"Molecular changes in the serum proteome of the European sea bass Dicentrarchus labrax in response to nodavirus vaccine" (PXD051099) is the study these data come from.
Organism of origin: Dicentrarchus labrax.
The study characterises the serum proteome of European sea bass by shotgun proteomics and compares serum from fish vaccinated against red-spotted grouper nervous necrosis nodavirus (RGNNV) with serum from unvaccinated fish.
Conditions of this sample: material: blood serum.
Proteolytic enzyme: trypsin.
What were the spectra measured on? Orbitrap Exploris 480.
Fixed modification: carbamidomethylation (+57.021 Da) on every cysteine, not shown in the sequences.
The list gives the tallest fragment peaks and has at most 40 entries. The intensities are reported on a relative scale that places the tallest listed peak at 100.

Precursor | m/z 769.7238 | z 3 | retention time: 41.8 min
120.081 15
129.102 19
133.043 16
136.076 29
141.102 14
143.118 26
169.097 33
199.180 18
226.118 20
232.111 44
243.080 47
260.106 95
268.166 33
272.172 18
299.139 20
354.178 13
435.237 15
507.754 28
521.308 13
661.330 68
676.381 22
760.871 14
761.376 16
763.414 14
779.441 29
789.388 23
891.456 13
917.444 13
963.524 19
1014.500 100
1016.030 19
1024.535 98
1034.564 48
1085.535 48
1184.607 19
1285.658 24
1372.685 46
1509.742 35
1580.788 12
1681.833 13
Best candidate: VCPAVVTAHSTVAPQQPEYPR (99%)
PTMs: only the fixed ones
Calculated monoisotopic mass: 2306.1478 Da
Cleavages seen: 14 of 20
Protein match: Complement component 1, r subcomponent (A0A8P4KMZ6)
Protein positions: 291-311
Order not shown by the fragments: V1-C2, P3-V6, P17-E18, P20-R21
Marked peaks:
120.081 15 n/a
129.102 19 n/a
133.043 16 imm. C(cam)
136.076 29 imm. Y
141.102 14 internal-PA-CO
143.118 26 n/a
169.097 33 internal-PA
199.180 18 n/a
226.118 20 internal-PQ
232.111 44 a2
243.080 47 n/a
260.106 95 b2
268.166 33 internal-PAV
272.172 18 y2
299.139 20 n/a
354.178 13 internal-PQQ
435.237 15 y3
507.754 28 y8(2+)
521.308 13 n/a
661.330 68 y5
676.381 22 n/a
760.871 14 n/a
761.376 16 n/a
763.414 14 n/a
779.441 29 n/a
789.388 23 y6
891.456 13 n/a
917.444 13 y7
963.524 19 n/a
1014.500 100 y8
1016.030 19 n/a
1024.535 98 y19(2+)
1034.564 48 n/a
1085.535 48 y9
1184.607 19 y10
1285.658 24 y11
1372.685 46 y12
1509.742 35 y13
1580.788 12 y14
1681.833 13 y15